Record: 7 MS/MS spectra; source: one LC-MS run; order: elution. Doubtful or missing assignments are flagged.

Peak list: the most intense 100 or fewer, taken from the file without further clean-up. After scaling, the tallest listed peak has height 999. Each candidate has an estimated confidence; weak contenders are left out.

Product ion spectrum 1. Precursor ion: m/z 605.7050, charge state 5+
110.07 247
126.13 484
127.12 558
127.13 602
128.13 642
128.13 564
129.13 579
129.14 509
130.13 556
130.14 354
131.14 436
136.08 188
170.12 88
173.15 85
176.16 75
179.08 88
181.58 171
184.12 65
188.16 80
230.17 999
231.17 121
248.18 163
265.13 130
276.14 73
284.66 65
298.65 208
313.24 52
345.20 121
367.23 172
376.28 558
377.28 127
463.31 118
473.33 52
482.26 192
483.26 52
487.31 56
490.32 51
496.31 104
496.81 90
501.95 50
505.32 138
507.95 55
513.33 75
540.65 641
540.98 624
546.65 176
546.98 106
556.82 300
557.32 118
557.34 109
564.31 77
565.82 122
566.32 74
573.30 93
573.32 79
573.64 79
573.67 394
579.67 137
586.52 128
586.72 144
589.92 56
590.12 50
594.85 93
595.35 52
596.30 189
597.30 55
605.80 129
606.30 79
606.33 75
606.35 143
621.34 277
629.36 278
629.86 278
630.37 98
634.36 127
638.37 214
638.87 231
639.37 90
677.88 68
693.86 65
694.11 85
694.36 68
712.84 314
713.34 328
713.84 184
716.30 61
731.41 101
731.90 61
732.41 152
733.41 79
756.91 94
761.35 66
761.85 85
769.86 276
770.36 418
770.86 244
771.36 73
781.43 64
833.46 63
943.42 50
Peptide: (tmt)-HDNLSNRENDNISS(ph)QK(tmt)EEK(tmt) 50%; alternatively (tmt)-HDNLSNRENDNIS(ph)SQK(tmt)EEK(tmt) 50%
Neutral mass: 3023.489 Da
Identified fragments (best match): 110.07 -> immonium H | 126.13 -> tag reporter | 127.12 -> tag reporter | 127.13 -> tag reporter | 128.13 -> tag reporter | 128.13 -> tag reporter | 129.13 -> tag reporter | 129.14 -> tag reporter | 130.13 -> tag reporter | 130.14 -> tag reporter | 131.14 -> tag reporter | 184.12 -> b1²⁺ | 230.17 -> intact tag | 231.17 -> intact tag isotope | 298.65 -> b3²⁺ | 367.23 -> b1 | 376.28 -> y1 | 377.28 -> y1 isotope | 482.26 -> b2 | 483.26 -> b2 isotope | 487.31 -> y2-H2O | 496.31 -> y4²⁺ | 496.81 -> y4²⁺ isotope | 505.32 -> y2 | 594.85 -> y6-H3PO4²⁺ | 595.35 -> y6-H3PO4²⁺ isotope | 596.30 -> b3 | 597.30 -> b3 isotope | 634.36 -> y3 | 638.37 -> y7-H3PO4²⁺ | 638.87 -> y7-H3PO4²⁺ isotope | 639.37 -> y7-H3PO4²⁺ 2nd isotope | 712.84 -> b10²⁺ | 713.34 -> b10²⁺ isotope | 713.84 -> b10²⁺ 2nd isotope | 761.35 -> b11-NH3²⁺ | 761.85 -> b11-NH3²⁺ isotope | 769.86 -> b11²⁺ | 770.36 -> b11²⁺ isotope | 770.86 -> b11²⁺ 2nd isotope | 771.36 -> b11²⁺ 3rd isotope

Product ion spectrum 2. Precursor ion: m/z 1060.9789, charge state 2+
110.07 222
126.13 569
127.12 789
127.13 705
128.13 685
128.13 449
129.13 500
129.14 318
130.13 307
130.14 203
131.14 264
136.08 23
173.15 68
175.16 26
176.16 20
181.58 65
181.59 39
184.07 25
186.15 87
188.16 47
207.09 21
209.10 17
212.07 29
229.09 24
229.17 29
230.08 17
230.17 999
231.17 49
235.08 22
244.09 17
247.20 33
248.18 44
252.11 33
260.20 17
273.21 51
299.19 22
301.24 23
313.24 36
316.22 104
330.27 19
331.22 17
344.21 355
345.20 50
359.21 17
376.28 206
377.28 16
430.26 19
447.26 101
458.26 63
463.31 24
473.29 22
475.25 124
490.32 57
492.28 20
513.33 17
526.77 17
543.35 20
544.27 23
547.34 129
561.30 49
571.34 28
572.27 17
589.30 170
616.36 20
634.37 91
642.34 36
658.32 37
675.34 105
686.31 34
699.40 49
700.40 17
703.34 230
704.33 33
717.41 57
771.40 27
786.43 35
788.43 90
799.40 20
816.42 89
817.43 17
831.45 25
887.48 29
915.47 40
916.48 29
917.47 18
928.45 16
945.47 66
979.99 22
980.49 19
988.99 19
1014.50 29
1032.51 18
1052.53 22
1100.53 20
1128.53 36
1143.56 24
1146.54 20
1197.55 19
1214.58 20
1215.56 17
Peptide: (tmt)-NMNNLES(ph)NNM(ox)SGNK(tmt) 90%; alternatively (tmt)-NMNNLESNNM(ox)S(ph)GNK(tmt) 5%
Neutral mass: 2119.943 Da
Residues the ladder does not order: S7-M10
Identified fragments (best match): 126.13 -> tag reporter | 127.12 -> tag reporter | 127.13 -> tag reporter | 128.13 -> tag reporter | 128.13 -> tag reporter | 129.13 -> tag reporter | 129.14 -> tag reporter | 130.13 -> tag reporter | 130.14 -> tag reporter | 131.14 -> tag reporter | 230.17 -> intact tag | 231.17 -> intact tag isotope | 316.22 -> a1 | 344.21 -> b1 | 376.28 -> y1 | 377.28 -> y1 isotope | 447.26 -> a2 | 473.29 -> y2-NH3 | 475.25 -> b2 | 490.32 -> y2 | 547.34 -> y3 | 561.30 -> a3 | 572.27 -> b3-NH3 | 589.30 -> b3 | 616.36 -> y4-H2O | 634.37 -> y4 | 675.34 -> a4 | 686.31 -> b4-NH3 | 703.34 -> b4 | 717.41 -> y5-CH4SO | 788.43 -> a5 | 799.40 -> b5-NH3 | 816.42 -> b5 | 817.43 -> b5 isotope | 831.45 -> y6-CH4SO | 917.47 -> a6 | 928.45 -> b6-NH3 | 945.47 -> b6 | 1014.50 -> b7-H3PO4 | 1128.53 -> b8-H3PO4

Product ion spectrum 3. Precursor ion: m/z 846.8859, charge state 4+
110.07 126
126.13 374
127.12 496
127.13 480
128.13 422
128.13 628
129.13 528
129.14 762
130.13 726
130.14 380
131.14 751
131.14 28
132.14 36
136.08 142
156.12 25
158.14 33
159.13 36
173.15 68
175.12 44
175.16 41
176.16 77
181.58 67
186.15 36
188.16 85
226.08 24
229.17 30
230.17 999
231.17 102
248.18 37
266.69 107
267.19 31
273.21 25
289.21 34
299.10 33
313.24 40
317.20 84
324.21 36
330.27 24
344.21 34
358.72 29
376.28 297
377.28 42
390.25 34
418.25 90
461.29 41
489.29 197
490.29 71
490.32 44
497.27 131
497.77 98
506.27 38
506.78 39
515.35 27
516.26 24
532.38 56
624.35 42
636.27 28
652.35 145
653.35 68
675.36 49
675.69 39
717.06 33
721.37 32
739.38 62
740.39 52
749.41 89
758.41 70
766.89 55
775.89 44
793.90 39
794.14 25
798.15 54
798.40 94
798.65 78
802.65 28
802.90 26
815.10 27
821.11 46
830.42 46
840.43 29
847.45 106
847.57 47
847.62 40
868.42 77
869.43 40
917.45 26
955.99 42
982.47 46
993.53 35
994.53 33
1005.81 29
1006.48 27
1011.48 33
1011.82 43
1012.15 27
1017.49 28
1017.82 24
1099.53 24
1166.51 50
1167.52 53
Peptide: (tmt)-STAYSENSDIS(ph)NNK(tmt)EDYNS(ph)DRK(tmt) 60%; alternatively (tmt)-STAYSENS(ph)DISNNK(tmt)EDYNS(ph)DRK(tmt) 40%
Neutral mass: 3383.514 Da
Identified fragments (best match): 126.13 -> tag reporter | 127.12 -> tag reporter | 127.13 -> tag reporter | 128.13 -> tag reporter | 128.13 -> tag reporter | 129.13 -> tag reporter | 129.14 -> tag reporter | 130.13 -> tag reporter | 130.14 -> tag reporter | 131.14 -> tag reporter | 131.14 -> tag reporter | 132.14 -> tag reporter isotope | 136.08 -> immonium Y | 230.17 -> intact tag | 231.17 -> intact tag isotope | 266.69 -> y2²⁺ | 267.19 -> y2²⁺ isotope | 289.21 -> a1 | 317.20 -> b1 | 324.21 -> y3²⁺ | 358.72 -> y4-H3PO4²⁺ | 376.28 -> y1 | 377.28 -> y1 isotope | 390.25 -> a2 | 418.25 -> b2 | 461.29 -> a3 | 489.29 -> b3 | 490.29 -> b3 isotope | 497.27 -> y6-H3PO4²⁺ | 497.77 -> y6-H3PO4²⁺ isotope | 515.35 -> y2-NH3 | 532.38 -> y2 | 624.35 -> a4 | 652.35 -> b4 | 653.35 -> b4 isotope | 721.37 -> b5-H2O | 739.38 -> b5 | 740.39 -> b5 isotope | 840.43 -> a6 | 868.42 -> b6 | 869.43 -> b6 isotope | 982.47 -> b7 | 993.53 -> y6-H3PO4 | 994.53 -> y6-H3PO4 isotope | 1166.51 -> b9-H2O | 1167.52 -> b9-H2O isotope

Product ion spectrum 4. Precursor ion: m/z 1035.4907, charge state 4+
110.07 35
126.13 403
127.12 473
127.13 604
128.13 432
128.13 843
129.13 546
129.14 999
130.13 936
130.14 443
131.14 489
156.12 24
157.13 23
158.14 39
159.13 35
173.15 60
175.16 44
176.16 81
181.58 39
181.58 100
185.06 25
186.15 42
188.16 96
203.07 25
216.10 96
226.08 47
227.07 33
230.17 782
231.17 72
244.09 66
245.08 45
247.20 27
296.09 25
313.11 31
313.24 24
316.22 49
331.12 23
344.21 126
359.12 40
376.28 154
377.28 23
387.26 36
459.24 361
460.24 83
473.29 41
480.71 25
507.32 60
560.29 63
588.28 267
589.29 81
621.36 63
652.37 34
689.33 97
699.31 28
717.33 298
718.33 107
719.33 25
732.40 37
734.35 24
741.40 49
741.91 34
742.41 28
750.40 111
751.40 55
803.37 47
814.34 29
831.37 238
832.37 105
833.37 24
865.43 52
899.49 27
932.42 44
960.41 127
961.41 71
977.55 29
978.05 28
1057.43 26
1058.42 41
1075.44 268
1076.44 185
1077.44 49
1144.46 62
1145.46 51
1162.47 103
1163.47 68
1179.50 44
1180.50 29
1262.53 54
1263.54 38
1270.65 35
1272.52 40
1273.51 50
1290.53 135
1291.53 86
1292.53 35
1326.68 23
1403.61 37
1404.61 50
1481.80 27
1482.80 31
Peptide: (tmt)-NDEENEDSQLVTNEGS(ph)DK(tmt)DASTK(tmt)DENMK(tmt) 50%; alternatively (tmt)-NDEENEDSQLVT(ph)NEGSDK(tmt)DASTK(tmt)DENMK(tmt) 45%
Neutral mass: 4137.934 Da
Identified fragments (best match): 126.13 -> tag reporter | 127.12 -> tag reporter | 127.13 -> tag reporter | 128.13 -> tag reporter | 128.13 -> tag reporter | 129.13 -> tag reporter | 129.14 -> tag reporter | 130.13 -> tag reporter | 130.14 -> tag reporter | 131.14 -> tag reporter | 185.06 -> internal-DS-H2O | 203.07 -> internal-DS | 216.10 -> internal-SQ | 226.08 -> internal-EN-H2O | 227.07 -> internal-DE-H2O | 230.17 -> intact tag | 231.17 -> intact tag isotope | 244.09 -> internal-EN | 245.08 -> internal-DE | 313.11 -> internal-DSQ-H2O | 316.22 -> a1 | 331.12 -> internal-DSQ | 344.21 -> b1 | 359.12 -> internal-NED | 376.28 -> y1 | 377.28 -> y1 isotope | 459.24 -> b2 | 460.24 -> b2 isotope | 473.29 -> internal-DK(tmt) | 507.32 -> y2 | 560.29 -> a3 | 588.28 -> b3 | 589.29 -> b3 isotope | 621.36 -> y3 | 689.33 -> a4 | 699.31 -> b4-H2O | 717.33 -> b4 | 718.33 -> b4 isotope | 719.33 -> b4 2nd isotope | 732.40 -> y4-H2O | 741.40 -> y9²⁺ | 741.91 -> y9²⁺ isotope | 742.41 -> y9²⁺ 2nd isotope | 750.40 -> y4 | 751.40 -> y4 isotope | 803.37 -> a5 | 814.34 -> b5-NH3 | 831.37 -> b5 | 832.37 -> b5 isotope | 833.37 -> b5 2nd isotope | 865.43 -> y5 | 932.42 -> a6 | 960.41 -> b6 | 961.41 -> b6 isotope | 977.55 -> y11²⁺ | 978.05 -> y11²⁺ isotope | 1057.43 -> b7-H2O | 1058.42 -> b7-NH3 | 1075.44 -> b7 | 1076.44 -> b7 isotope | 1077.44 -> b7 2nd isotope | 1144.46 -> b8-H2O | 1145.46 -> b8-H2O isotope | 1162.47 -> b8 | 1163.47 -> b8 isotope | 1262.53 -> a9 | 1263.54 -> a9 isotope | 1272.52 -> b9-H2O | 1273.51 -> b9-NH3 | 1290.53 -> b9 | 1291.53 -> b9 isotope | 1292.53 -> b9 2nd isotope | 1403.61 -> b10 | 1404.61 -> b10 isotope | 1481.80 -> y9 | 1482.80 -> y9 isotope

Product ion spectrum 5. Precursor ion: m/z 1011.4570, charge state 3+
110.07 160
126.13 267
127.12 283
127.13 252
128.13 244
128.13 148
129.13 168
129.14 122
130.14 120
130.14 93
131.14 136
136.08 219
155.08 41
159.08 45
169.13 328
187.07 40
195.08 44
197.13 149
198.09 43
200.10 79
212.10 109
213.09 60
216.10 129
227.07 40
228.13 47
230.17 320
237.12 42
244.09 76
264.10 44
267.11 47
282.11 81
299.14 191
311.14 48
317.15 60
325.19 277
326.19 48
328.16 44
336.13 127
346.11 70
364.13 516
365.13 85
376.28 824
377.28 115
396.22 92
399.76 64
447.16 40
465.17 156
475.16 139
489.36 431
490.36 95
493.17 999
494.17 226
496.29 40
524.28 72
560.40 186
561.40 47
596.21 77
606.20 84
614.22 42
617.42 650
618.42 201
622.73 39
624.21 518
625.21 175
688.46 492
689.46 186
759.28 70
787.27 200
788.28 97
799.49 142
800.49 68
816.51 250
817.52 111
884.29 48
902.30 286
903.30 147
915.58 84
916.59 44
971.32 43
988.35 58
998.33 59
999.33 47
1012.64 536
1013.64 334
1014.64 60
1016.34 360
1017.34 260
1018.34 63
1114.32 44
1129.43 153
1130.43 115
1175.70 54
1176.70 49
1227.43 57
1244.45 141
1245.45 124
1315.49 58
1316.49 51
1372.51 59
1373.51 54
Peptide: (ac)-S(ph)DHEMYDNIDAGASQTYPVQAGAIK(tmt) 99%
Neutral mass: 3031.349 Da
Residues the ladder does not order: S1-N8, I9-T16, Y17-P18
Identified fragments: 110.07 -> immonium H | 126.13 -> tag reporter | 127.12 -> tag reporter | 127.13 -> tag reporter | 128.13 -> tag reporter | 128.13 -> tag reporter | 129.13 -> tag reporter | 129.14 -> tag reporter | 130.14 -> tag reporter | 130.14 -> tag reporter | 131.14 -> tag reporter | 136.08 -> immonium Y | 159.08 -> internal-AS | 169.13 -> internal-PV-CO | 187.07 -> internal-DA | 197.13 -> internal-PV | 198.09 -> internal-SQ-H2O | 200.10 -> internal-QA | 216.10 -> internal-SQ | 227.07 -> b2-H3PO4 | 228.13 -> internal-NI | 230.17 -> intact tag | 244.09 -> internal-DAG | 267.11 -> internal-HE | 299.14 -> internal-SQT-H2O | 317.15 -> internal-SQT | 325.19 -> internal-PVQ | 326.19 -> internal-PVQ isotope | 328.16 -> internal-QAGA | 364.13 -> b3-H3PO4 | 365.13 -> b3-H3PO4 isotope | 376.28 -> y1 | 377.28 -> y1 isotope | 396.22 -> internal-PVQA | 489.36 -> y2 | 490.36 -> y2 isotope | 493.17 -> b4-H3PO4 | 494.17 -> b4-H3PO4 isotope | 524.28 -> internal-PVQAGA | 560.40 -> y3 | 561.40 -> y3 isotope | 617.42 -> y4 | 618.42 -> y4 isotope | 622.73 -> b10-H3PO4²⁺ | 624.21 -> b5-H3PO4 | 625.21 -> b5-H3PO4 isotope | 688.46 -> y5 | 689.46 -> y5 isotope | 787.27 -> b6-H3PO4 | 788.28 -> b6-H3PO4 isotope | 799.49 -> y6-NH3 | 800.49 -> y6-NH3 isotope | 816.51 -> y6 | 817.52 -> y6 isotope | 902.30 -> b7-H3PO4 | 903.30 -> b7-H3PO4 isotope | 915.58 -> y7 | 916.59 -> y7 isotope | 1016.34 -> b8-H3PO4 | 1017.34 -> b8-H3PO4 isotope | 1018.34 -> b8-H3PO4 2nd isotope | 1114.32 -> b8 | 1129.43 -> b9-H3PO4 | 1130.43 -> b9-H3PO4 isotope | 1175.70 -> y9 | 1176.70 -> y9 isotope | 1244.45 -> b10-H3PO4 | 1245.45 -> b10-H3PO4 isotope | 1315.49 -> b11-H3PO4 | 1316.49 -> b11-H3PO4 isotope | 1372.51 -> b12-H3PO4 | 1373.51 -> b12-H3PO4 isotope

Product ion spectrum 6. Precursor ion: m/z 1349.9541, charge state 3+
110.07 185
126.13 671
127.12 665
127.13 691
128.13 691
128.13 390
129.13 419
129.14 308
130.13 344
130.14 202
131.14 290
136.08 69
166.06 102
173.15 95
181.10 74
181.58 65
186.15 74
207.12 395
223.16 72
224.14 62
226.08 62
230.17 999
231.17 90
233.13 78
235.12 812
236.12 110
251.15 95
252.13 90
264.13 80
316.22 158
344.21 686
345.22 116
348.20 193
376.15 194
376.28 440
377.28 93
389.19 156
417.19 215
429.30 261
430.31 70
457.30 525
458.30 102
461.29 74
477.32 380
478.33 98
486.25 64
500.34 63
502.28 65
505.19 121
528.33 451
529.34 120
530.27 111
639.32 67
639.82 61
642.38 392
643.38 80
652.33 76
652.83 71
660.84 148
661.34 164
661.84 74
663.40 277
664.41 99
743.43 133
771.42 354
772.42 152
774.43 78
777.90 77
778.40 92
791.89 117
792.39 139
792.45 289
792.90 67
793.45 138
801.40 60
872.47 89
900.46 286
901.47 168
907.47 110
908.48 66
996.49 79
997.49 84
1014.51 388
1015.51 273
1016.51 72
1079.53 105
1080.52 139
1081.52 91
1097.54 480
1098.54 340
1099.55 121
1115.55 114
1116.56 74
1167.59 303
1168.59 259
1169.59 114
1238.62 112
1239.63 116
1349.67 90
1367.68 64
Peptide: (tmt)-NLANEENT(ph)PTAPHLIENQY(ph)AAEAPYDEWTK(tmt) 65%; alternatively (tmt)-NLANEENTPT(ph)APHLIENQY(ph)AAEAPYDEWTK(tmt) 35%
Neutral mass: 4046.840 Da
Identified fragments (best match): 110.07 -> immonium H | 126.13 -> tag reporter | 127.12 -> tag reporter | 127.13 -> tag reporter | 128.13 -> tag reporter | 128.13 -> tag reporter | 129.13 -> tag reporter | 129.14 -> tag reporter | 130.13 -> tag reporter | 130.14 -> tag reporter | 131.14 -> tag reporter | 136.08 -> immonium Y | 207.12 -> internal-PH-CO | 223.16 -> internal-HL-CO | 230.17 -> intact tag | 231.17 -> intact tag isotope | 235.12 -> internal-PH | 236.12 -> internal-PH isotope | 251.15 -> internal-HL | 316.22 -> a1 | 344.21 -> b1 | 345.22 -> b1 isotope | 348.20 -> internal-PHL | 376.15 -> internal-PYD | 376.28 -> y1 | 377.28 -> y1 isotope | 429.30 -> a2 | 430.31 -> a2 isotope | 457.30 -> b2 | 458.30 -> b2 isotope | 461.29 -> internal-PHLI | 477.32 -> y2 | 478.33 -> y2 isotope | 500.34 -> a3 | 505.19 -> internal-PYDE | 528.33 -> b3 | 529.34 -> b3 isotope | 642.38 -> b4 | 643.38 -> b4 isotope | 663.40 -> y3 | 664.41 -> y3 isotope | 743.43 -> a5 | 771.42 -> b5 | 772.42 -> b5 isotope | 774.43 -> y4-H2O | 792.45 -> y4 | 793.45 -> y4 isotope | 872.47 -> a6 | 900.46 -> b6 | 901.47 -> b6 isotope | 907.47 -> y5 | 908.48 -> y5 isotope | 996.49 -> b7-H2O | 997.49 -> b7-NH3 | 1014.51 -> b7 | 1015.51 -> b7 isotope | 1016.51 -> b7 2nd isotope | 1097.54 -> b8-H3PO4 | 1098.54 -> b8-H3PO4 isotope | 1099.55 -> b8-H3PO4 2nd isotope | 1167.59 -> y7 | 1168.59 -> y7 isotope | 1169.59 -> y7 2nd isotope | 1238.62 -> y8 | 1239.63 -> y8 isotope | 1367.68 -> y9

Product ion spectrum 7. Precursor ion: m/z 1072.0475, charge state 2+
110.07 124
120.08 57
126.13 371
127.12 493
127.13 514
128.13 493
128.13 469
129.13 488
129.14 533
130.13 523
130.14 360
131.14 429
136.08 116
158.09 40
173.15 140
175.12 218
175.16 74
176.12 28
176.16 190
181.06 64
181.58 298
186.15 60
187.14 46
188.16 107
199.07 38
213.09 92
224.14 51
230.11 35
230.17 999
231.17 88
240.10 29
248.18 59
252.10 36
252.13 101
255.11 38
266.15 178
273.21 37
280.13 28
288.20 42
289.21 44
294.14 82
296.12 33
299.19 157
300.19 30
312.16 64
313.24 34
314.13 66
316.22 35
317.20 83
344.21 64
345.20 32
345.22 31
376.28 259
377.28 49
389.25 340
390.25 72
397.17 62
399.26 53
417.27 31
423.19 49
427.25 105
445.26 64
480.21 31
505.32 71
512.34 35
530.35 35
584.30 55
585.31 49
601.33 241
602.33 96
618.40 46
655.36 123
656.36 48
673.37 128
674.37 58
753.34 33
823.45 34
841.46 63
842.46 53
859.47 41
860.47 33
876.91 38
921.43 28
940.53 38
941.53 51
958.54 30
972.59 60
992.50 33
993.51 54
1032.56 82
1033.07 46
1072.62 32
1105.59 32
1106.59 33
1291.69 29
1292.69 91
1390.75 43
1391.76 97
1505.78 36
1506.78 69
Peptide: (tmt)-S(ph)QIDVSVIYVEPDTLR 99%
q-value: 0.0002
Neutral mass: 2142.080 Da
Residues the ladder does not order: Q2-I3, S6-V7, Y9-E11, P12-D13
Identified fragments: 126.13 -> tag reporter | 127.12 -> tag reporter | 127.13 -> tag reporter | 128.13 -> tag reporter | 128.13 -> tag reporter | 129.13 -> tag reporter | 129.14 -> tag reporter | 130.13 -> tag reporter | 130.14 -> tag reporter | 131.14 -> tag reporter | 136.08 -> immonium Y | 158.09 -> y1-NH3 | 175.12 -> y1 | 176.12 -> y1 isotope | 230.17 -> intact tag | 231.17 -> intact tag isotope | 288.20 -> y2 | 296.12 -> internal-PDT-H2O | 300.19 -> internal-SVI | 314.13 -> internal-PDT | 389.25 -> y3 | 390.25 -> y3 isotope | 397.17 -> b1 | 427.25 -> b2-H3PO4 | 584.30 -> y5-NH3 | 601.33 -> y5 | 602.33 -> y5 isotope | 655.36 -> b4-H3PO4 | 656.36 -> b4-H3PO4 isotope | 753.34 -> b4 | 841.46 -> b6-H3PO4 | 842.46 -> b6-H3PO4 isotope | 921.43 -> b6-H2O | 940.53 -> b7-H3PO4 | 992.50 -> y8 | 1105.59 -> y9 | 1106.59 -> y9 isotope | 1291.69 -> y11 | 1390.75 -> y12 | 1505.78 -> y13

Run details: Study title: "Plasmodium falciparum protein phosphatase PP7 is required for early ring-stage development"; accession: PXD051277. The sample was sourced from Plasmodium falciparum 3D7. Sample conditions: strain: 3D7 DiCre PP7-HA:loxP; material: schizonts (saponin-lysed parasite pellet); medium: RPMI 1640 with Albumax II in human erythrocytes; extract: SMOAC phosphopeptide enrichment, basic reversed-phase fractionation; tmt channels: vehicle (DMSO) vs rapamycin-induced PP7 disruption, 5 each; fraction: fraction 4. The digestion used trypsin. The instrument in this experiment was Orbitrap Eclipse; ions were fragmented by HCD.